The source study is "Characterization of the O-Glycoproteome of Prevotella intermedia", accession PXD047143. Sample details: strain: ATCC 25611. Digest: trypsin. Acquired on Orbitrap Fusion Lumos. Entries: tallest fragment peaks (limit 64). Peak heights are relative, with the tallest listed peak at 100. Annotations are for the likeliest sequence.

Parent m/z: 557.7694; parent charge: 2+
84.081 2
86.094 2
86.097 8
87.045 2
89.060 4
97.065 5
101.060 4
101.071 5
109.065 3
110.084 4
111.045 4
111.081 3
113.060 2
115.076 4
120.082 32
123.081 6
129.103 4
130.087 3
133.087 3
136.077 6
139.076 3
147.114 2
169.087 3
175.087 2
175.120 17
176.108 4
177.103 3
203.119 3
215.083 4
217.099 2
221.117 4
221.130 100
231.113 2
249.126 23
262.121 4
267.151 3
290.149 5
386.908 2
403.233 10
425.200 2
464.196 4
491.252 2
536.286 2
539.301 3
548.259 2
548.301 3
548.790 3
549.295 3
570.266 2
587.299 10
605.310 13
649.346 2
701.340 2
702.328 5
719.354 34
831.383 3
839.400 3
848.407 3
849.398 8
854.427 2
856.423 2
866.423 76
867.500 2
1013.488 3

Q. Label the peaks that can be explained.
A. 175.12 is y1 +R; 290.15 is y2 +D; 403.23 is y3 +L; 605.31 is y4 +W[Oxidation]; 719.35 is y5 +N; 866.42 is y6 +F; 1013.49 is y7 +F; 249.13 is b2 +TF; 587.30 is y4-H2O; 701.34 is y5-H2O; 702.33 is y5-NH3; 848.41 is y6-H2O; 849.40 is y6-NH3; 425.20 is y6-NH3++; 231.11 is b2-H2O; 221.13 is a2; 262.12 is FN internal; 464.20 is FNW[Oxidation] internal; 86.10 is Imm-L/I; 120.08 is Imm-F

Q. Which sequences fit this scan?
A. TFFNW[Oxidation]LDR - very likely, 90%

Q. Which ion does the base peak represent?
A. Identity of m/z 221.130: a2 - the first 2 residues (TF), charge 1+, minus CO.

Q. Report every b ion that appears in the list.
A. b2.

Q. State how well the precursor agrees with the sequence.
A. The calculated m/z is 557.7694, so the error is -0.1 ppm.